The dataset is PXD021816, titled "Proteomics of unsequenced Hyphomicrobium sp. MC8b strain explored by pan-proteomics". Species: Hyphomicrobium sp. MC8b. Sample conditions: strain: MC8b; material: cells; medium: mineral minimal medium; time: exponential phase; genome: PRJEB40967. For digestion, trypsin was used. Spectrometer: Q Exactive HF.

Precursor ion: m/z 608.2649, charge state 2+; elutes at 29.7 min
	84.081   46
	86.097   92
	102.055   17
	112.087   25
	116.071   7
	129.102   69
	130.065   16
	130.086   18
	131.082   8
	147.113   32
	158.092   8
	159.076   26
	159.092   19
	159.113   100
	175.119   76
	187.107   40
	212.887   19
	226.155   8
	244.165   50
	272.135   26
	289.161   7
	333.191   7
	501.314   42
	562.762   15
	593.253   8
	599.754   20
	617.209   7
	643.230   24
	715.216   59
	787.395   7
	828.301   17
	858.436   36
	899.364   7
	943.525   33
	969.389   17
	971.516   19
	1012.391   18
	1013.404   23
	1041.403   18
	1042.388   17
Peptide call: SVAC(+57.02)C(+57.02)DLVNR, carrying a sodium ion in place of a proton (+21.982 Da) at an undetermined site
Match confidence: very likely, 90%
Source protein: Methanol dehydrogenase (Cytochrome) large subunit apoprotein (SAMN04488557_2193, A0A1I7NHC5)
Protein positions: 132-141
Measured neutral mass: 1214.515 Da
Labelled peaks:
86.097 Imm-L/I
112.087 Imm-R-NH3
158.092 y1-NH3
159.113 a2
175.119 y1
187.107 b2
272.135 y2-NH3
289.161 y2
501.314 y4
599.754 precursor-NH3++
715.216 b6
828.301 b7
1012.391 y8-NH3
1041.403 b9